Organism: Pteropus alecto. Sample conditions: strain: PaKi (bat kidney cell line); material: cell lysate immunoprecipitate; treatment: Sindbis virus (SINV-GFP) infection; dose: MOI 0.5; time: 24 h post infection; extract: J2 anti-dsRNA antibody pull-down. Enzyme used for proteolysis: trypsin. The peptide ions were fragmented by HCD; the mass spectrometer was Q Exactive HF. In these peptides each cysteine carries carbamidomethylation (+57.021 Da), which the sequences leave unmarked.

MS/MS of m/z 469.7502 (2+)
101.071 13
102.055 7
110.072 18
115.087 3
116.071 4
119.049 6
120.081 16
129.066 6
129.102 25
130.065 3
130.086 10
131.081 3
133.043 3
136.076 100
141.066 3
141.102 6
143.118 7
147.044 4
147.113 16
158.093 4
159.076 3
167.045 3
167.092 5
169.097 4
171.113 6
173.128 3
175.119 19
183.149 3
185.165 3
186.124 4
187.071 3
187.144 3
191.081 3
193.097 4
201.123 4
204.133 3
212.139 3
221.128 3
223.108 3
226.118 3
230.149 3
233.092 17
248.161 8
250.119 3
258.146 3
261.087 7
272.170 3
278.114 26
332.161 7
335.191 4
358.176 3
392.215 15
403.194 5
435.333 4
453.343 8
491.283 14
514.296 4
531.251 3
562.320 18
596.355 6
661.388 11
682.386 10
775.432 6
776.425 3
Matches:
1) YNVAVGSTK	secure, 99%
Precursor mass error: -1.1 ppm | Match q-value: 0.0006 | Protein: Interferon-induced, double-stranded RNA-activated protein kinase (PKR, R9RIQ6) | Species: Pteropus alecto | Neutral mass: 937.486 Da | Residues the ladder does not order: none
Peak assignments: 129.102 = y1-H2O | 130.086 = y1-NH3 | 136.076 = imm(Y) | 143.118 = internal VA-CO | 147.113 = y1 | 171.113 = internal VA | 230.149 = y2-H2O | 248.161 = y2 | 250.119 = a2 | 261.087 = b2-NH3 | 278.114 = b2 | 335.191 = y3 | 392.215 = y4 | 491.283 = y5 | 562.320 = y6 | 661.388 = y7 | 775.432 = y8